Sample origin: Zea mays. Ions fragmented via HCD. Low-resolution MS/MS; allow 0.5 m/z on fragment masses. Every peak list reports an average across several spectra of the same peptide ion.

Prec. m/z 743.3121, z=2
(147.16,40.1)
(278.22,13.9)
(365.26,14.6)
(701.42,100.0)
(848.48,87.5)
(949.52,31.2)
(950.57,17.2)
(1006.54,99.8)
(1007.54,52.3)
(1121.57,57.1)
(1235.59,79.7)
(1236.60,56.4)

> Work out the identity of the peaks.
147.16: y1, 365.26: b3, 701.42: y5, 848.48: y6, 949.52: y7, 950.57: y7+i, 1006.54: y8, 1007.54: y8+i, 1121.57: y9, 1235.59: y10, 1236.60: y10+i

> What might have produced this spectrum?
* SYNDGTFYFDEK 99%

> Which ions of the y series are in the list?
y1, y5, y6, y7, y8, y9 and y10.

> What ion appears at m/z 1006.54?
The peak at m/z 1006.54 belongs to y8, i.e. the last 8 residues (GTFYFDEK), charge 1+.